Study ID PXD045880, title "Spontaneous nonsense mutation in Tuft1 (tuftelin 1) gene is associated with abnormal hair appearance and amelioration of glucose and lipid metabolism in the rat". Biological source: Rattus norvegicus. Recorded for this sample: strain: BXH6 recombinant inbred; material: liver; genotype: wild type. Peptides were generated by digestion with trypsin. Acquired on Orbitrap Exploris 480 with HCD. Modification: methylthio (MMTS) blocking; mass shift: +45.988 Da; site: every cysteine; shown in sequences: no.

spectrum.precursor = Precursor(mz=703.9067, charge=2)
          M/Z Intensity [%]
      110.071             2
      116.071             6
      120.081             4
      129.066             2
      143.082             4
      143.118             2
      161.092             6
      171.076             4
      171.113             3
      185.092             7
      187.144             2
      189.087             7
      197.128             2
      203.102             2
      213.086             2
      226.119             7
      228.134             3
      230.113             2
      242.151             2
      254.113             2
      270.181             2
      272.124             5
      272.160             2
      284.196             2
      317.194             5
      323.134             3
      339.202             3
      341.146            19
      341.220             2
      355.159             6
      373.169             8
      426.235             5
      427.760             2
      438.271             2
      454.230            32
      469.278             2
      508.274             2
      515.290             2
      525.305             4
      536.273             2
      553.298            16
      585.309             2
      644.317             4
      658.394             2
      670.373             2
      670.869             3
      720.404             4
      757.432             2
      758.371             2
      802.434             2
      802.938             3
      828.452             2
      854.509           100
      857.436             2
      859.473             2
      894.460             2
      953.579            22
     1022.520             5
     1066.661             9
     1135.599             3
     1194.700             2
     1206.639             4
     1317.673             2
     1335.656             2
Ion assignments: 317.19 -> y3 +AAR, 658.39 -> y6 +LID, 854.51 -> y8 +PV, 427.76 -> y8++, 953.58 -> y9 +V, 1066.66 -> y10 +L, 213.09 -> b2 +DP, 341.15 -> b3 +Q, 454.23 -> b4 +L, 553.30 -> b5 +V, 323.13 -> b3-H2O, 536.27 -> b5-NH3, 185.09 -> a2, 426.24 -> a4, 525.31 -> a5, 143.08 -> AA internal, 197.13 -> VP internal, 226.12 -> PQ internal, 242.15 -> QL internal, 339.20 -> PQL internal, 341.22 -> QLV internal, 438.27 -> PQLV internal
Interpretation: DPQLVPVLIDAAR
Assignment confidence: confident
Close rivals: none close
Modified residues: none; Calculated mass: 1405.7929 Da; Explained intensity: 66%; Bonds covered: 6 of 12; Protein's organism: Rattus norvegicus; Neutral mass: 1405.799 Da